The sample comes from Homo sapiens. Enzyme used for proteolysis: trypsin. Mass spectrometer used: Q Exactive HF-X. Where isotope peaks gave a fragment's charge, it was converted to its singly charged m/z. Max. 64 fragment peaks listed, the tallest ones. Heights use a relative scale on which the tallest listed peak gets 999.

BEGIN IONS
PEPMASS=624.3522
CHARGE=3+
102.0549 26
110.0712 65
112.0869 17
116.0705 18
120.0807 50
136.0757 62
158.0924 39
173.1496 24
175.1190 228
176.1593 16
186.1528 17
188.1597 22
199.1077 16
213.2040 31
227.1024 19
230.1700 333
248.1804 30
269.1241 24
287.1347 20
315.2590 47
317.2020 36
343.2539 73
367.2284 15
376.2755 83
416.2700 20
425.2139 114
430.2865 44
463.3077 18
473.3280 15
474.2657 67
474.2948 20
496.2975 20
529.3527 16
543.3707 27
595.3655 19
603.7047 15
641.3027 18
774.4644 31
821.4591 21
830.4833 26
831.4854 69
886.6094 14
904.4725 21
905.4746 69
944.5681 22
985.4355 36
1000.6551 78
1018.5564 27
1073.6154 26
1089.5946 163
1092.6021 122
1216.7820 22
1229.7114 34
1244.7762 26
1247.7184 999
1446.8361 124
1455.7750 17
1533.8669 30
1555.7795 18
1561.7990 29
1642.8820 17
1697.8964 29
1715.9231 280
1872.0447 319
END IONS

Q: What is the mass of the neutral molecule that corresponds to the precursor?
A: 1870.035 Da. Working: subtract the proton mass 1.00728 from the m/z, then multiply by 3.

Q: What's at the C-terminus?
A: Residue: arginine (R).

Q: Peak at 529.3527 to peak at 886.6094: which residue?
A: The gap equals 357.2567 and corresponds to lysine (K) with a TMT 6/10/11-plex tag, which has a residue mass of 357.2579.

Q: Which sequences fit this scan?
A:
1. [+229.1629]-SVLK[+229.1629]GGPFSDSYR (prob. 0.99)

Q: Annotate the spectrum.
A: 112.0869 (immonium R-NH3), 120.0807 (immonium F), 136.0757 (immonium Y), 158.0924 (y1-NH3), 175.1190 (y1), 230.1700 (intact tag), 317.2020 (b1), 416.2700 (b2), 425.2139 (y3), 529.3527 (b3), 886.6094 (b4), 985.4355 (y9), 1000.6551 (b6), 1216.7820 (a8), 1244.7762 (b8), 1446.8361 (b10), 1455.7750 (y11), 1533.8669 (b11)

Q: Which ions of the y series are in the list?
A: y1, y3, y9 and y11.

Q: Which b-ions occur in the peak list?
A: b1, b2, b3, b4, b6, b8, b10 and b11.

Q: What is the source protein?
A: Carbonic anhydrase 1 (CA1, P00915), residues 78 to 90.